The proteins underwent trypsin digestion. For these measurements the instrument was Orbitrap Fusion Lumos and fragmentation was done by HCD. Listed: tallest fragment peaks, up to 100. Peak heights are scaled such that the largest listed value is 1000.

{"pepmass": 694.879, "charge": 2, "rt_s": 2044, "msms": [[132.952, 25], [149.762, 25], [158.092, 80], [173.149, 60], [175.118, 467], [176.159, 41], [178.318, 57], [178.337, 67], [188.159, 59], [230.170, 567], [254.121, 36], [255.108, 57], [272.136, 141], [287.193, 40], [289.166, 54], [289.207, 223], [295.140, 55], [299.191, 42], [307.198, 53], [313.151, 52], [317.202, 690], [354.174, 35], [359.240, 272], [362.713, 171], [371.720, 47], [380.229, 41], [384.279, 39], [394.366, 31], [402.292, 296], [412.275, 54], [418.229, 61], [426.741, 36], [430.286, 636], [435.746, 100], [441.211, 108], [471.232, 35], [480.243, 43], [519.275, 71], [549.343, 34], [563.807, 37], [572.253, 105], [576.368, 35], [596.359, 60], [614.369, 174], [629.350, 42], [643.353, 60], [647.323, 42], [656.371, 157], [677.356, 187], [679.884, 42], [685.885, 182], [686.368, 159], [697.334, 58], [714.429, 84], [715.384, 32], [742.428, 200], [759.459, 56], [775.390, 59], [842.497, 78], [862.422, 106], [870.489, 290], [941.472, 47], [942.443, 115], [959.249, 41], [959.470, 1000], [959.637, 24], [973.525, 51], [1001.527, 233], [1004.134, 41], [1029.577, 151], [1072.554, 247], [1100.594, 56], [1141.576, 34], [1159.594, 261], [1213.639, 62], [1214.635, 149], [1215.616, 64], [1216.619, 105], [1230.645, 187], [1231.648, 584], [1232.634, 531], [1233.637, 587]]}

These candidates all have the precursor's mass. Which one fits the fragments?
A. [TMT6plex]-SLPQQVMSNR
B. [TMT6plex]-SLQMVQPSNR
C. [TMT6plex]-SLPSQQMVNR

C, that is, [TMT6plex]-SLPSQQMVNR. Matched b and y ion counts: 10 for A, 9 for B and 17 for C.

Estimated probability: 0.99
Annotated peaks:
959.470: y8
317.202: b1
430.286: b2
230.170: whole tag
175.118: y1
402.292: a2
870.489: b6
1072.554: y9
1001.527: b7
289.207: a1
742.428: b5
614.369: b4
686.368: p-NH3++
1214.635: b9
272.136: y2-NH3
942.443: y8-NH3
441.211: internal PSQQ
862.422: y7
572.253: internal PSQQM
714.429: a5
158.092: y1-NH3
842.497: a6
519.275: y4
596.359: b4-H2O
775.390: y6
1100.594: b8
295.140: internal PSQ-H2O
289.166: y2
412.275: b2-H2O
313.151: internal PSQ
941.472: y8-H2O
480.243: y8++
647.323: y5
471.232: y8-H2O++